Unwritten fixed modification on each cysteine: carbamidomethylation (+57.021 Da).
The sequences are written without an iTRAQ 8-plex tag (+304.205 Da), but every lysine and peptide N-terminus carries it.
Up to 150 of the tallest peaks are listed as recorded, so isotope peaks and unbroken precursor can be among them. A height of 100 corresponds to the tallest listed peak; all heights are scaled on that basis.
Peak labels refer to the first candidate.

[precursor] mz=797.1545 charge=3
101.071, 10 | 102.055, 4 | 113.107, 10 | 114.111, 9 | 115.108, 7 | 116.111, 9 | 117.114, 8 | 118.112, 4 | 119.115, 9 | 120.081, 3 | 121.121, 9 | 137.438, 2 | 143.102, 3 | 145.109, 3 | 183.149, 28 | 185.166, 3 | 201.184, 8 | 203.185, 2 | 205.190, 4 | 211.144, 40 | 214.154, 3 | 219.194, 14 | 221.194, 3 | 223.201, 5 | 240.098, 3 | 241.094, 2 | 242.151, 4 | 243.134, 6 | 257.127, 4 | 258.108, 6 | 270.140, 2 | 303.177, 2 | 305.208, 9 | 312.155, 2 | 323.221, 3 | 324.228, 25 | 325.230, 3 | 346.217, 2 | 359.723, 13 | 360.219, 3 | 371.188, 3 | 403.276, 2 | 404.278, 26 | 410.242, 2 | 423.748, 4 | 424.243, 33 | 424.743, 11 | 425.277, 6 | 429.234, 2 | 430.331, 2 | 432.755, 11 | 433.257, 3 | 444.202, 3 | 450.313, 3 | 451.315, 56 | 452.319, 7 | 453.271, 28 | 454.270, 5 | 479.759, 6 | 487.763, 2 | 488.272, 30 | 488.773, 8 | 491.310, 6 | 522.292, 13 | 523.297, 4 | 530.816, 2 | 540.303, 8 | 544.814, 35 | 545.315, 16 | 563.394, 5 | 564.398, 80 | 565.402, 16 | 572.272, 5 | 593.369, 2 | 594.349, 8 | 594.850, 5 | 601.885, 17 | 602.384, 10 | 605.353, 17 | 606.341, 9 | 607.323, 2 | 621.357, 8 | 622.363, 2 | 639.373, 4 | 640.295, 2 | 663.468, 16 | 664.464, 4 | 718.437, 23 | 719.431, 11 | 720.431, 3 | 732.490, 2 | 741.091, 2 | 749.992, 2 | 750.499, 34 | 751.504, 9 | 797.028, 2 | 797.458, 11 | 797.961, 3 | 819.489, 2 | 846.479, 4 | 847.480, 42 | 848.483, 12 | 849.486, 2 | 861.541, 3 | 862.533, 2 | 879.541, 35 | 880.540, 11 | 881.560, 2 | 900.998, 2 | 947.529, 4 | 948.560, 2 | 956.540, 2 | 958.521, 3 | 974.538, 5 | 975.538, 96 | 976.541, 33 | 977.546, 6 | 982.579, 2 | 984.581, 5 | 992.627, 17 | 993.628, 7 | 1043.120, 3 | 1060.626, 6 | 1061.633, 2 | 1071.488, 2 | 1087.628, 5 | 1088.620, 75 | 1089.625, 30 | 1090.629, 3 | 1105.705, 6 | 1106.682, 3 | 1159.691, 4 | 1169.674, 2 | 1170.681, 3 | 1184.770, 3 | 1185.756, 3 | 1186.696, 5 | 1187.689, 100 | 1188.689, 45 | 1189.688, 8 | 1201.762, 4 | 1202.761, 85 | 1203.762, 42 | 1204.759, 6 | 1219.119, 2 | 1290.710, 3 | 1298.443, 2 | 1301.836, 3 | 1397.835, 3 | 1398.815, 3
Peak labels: 451.315 y1 +K, 564.398 y2 +I, 663.468 y3 +V, 750.499 y4 +S, 879.541 y5 +E, 992.627 y6 +L, 1105.705 y7 +L, 1202.761 y8 +P, 601.885 y8^2+, 1301.836 y9 +V, 404.278 b1 +V, 491.310 b2 +S, 605.353 b3 +N, 718.437 b4 +L, 847.480 b5 +Q[Deamidated], 975.538 b6 +Q, 1088.620 b7 +L, 1187.689 b8 +V, 1397.835 b10 +PL, 732.490 y4-18, 593.369 y8-17^2+, 984.581 y15-18^2+, 1169.674 b8-18, 819.489 a5, 1060.626 a7, 1159.691 a8, 183.149 internal PL-28, 211.144 internal PL, 214.154 internal QL-28, 242.151 internal QL, 243.134 internal LQ[Deamidated], 258.108 internal Q[Deamidated]Q, 324.228 internal PLL, 371.188 internal LQ[Deamidated]Q, 429.234 internal LESV, 453.271 internal PLLE, 540.303 internal PLLES, 639.373 internal PLLESV, 101.071 imm Q, 102.055 imm E, 113.107 reporter ion, 114.111 reporter ion, 115.108 reporter ion, 116.111 reporter ion, 117.114 reporter ion, 118.112 reporter ion, 119.115 reporter ion, 121.121 reporter ion, 325.230 internal PLL iso1, 452.319 y1 iso1, 454.270 internal PLLE iso1, 565.402 y2 iso1, 602.384 y8^2+ iso1, 751.504 y4 iso1, 848.483 b5 iso1, 849.486 b5 iso2, 880.540 y5 iso1, 976.541 b6 iso1, 977.546 b6 iso2, 993.628 y6 iso1, 1061.633 a7 iso1, 1089.625 b7 iso1, 1090.629 b7 iso2, 1170.681 b8-18 iso1, 1188.689 b8 iso1, 1189.688 b8 iso2, 1203.762 y8 iso1, 1204.759 y8 iso2
Best candidate: VSNLQ[Deamidated]QLVPLLESVIK [0.98]
Modified residues: deamidation on Q5
Calculated monoisotopic mass: 2388.4453 Da
Backbone bonds with an ion: 15 of 15
Taxon: Phaeodactylum tricornutum
Neutral mass: 2388.442 Da
Order not shown by the fragments: none

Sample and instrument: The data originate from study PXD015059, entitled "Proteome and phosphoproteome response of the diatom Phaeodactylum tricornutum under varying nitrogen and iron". Organism(s): Phaeodactylum tricornutum. Recorded for this sample: material: cells. Enzyme used for proteolysis: trypsin. Spectra from LTQ Orbitrap Velos.